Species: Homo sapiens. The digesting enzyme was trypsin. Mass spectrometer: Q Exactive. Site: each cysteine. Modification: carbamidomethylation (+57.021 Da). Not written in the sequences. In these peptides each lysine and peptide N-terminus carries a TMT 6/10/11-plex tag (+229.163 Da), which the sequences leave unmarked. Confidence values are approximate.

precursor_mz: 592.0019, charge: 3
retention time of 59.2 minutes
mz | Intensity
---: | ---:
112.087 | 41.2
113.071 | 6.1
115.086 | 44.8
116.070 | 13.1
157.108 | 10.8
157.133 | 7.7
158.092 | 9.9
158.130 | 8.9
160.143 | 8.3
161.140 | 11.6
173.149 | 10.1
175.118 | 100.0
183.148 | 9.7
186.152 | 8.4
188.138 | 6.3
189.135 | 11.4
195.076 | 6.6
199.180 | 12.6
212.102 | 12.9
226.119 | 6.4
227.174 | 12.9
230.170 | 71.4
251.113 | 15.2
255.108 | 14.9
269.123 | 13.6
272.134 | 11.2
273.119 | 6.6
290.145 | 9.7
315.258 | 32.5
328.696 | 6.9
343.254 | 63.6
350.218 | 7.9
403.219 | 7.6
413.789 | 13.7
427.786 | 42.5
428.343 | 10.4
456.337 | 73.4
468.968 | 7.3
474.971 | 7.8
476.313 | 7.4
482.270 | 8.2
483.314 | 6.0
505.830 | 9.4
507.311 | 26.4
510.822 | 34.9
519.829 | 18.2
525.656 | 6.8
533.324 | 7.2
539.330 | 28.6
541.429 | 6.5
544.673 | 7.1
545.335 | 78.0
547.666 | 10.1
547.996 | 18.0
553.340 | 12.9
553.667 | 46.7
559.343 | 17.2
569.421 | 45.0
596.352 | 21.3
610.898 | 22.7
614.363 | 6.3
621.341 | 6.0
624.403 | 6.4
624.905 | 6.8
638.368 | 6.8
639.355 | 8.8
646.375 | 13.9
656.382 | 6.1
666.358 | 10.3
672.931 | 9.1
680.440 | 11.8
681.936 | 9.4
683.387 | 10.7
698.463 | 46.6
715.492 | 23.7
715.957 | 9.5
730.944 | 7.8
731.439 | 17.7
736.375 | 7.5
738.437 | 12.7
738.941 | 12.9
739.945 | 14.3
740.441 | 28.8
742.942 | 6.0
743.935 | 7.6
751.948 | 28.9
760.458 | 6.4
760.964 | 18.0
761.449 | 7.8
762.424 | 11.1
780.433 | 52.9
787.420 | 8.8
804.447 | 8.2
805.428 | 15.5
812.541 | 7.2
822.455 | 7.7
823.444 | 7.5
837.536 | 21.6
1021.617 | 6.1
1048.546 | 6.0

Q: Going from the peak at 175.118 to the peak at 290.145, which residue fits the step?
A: It works out to 115.027, which fits aspartate (D) (residue mass 115.027).

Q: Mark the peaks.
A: 175.118 (y1 +R); 290.145 (y2 +D); 656.382 (y5 +PIR); 328.696 (y5++); 343.254 (b1 +L); 456.337 (b2 +L); 569.421 (b3 +L); 698.463 (b4 +E); 427.786 (b5++ +R); 476.313 (b6++ +P); 157.108 (y1-H2O); 158.092 (y1-NH3); 272.134 (y2-H2O); 273.119 (y2-NH3); 638.368 (y5-H2O); 639.355 (y5-NH3); 822.455 (y7-H3PO4); 837.536 (b5-NH3); 510.822 (b7-H3PO4++); 315.258 (a1); 428.343 (a2); 541.429 (a3); 559.343 (p-H3PO4+++); 482.270 (int. PIRD); 112.087 (immonium R-NH3); 230.170 (intact tag)

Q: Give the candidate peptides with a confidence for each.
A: LLLERPS[+79.9663]PIRDR (0.99)